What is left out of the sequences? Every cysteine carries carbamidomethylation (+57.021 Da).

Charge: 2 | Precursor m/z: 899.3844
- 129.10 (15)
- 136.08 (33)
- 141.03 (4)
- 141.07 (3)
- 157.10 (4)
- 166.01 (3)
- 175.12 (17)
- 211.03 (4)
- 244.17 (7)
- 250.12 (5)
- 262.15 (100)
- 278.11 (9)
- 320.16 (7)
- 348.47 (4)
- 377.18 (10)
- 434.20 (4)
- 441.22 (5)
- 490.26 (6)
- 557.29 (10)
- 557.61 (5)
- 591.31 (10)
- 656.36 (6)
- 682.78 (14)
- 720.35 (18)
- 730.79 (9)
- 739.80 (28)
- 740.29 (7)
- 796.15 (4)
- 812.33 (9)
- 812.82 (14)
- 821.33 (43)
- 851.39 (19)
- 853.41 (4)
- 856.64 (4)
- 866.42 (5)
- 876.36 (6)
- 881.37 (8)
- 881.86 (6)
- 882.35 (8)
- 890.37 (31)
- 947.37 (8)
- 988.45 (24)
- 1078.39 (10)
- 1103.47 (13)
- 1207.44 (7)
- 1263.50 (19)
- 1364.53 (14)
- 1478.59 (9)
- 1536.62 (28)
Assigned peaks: y1 (175.12) | y2 (262.15) | y3 (377.18) | y4 (490.26) | y5 (591.31) | y6 (720.35) | y7 (851.39) | y8 (988.45) | y9 (1103.47) | y10 (1263.50) | y11++ (682.78) | y12 (1478.59) | y12++ (739.80) | y13++ (821.33) | b2 (157.10) | b3 (320.16) | b4 (434.20) | b8 (947.37) | b9 (1078.39) | b10 (1207.44) | b13 (1536.62) | b14++ (812.33) | y12-H2O++ (730.79) | y13-NH3++ (812.82) | a2 (129.10) | prec-H2O++ (890.37) | int YN-CO (250.12) | int YN (278.11) | imm Y (136.08)
Top hit: GVYNTCDHMETLDSR (confidence 99%)
Modified residues: only the fixed ones | Molecular formula: C72H112N22O28S2 | Monoisotopic mass: 1796.7458 Da | Error: +4.7 ppm | Backbone bonds with an ion: 13 of 14 | Residues the ladder does not order: G1-V2

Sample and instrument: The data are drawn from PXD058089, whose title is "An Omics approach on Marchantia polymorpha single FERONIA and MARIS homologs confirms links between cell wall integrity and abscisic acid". Sample from Marchantia polymorpha. Conditions of this sample: run type: fraction series; material: thallus with rhizoids; pooled conditions: Tak-1, Tak-2, Mpfer-1, Mpmri-1; extract: strong cation exchange fractionation; fraction: SCX fraction 7. Proteins were subjected to digestion with trypsin. MS/MS on Q Exactive Plus, fragmentation by HCD.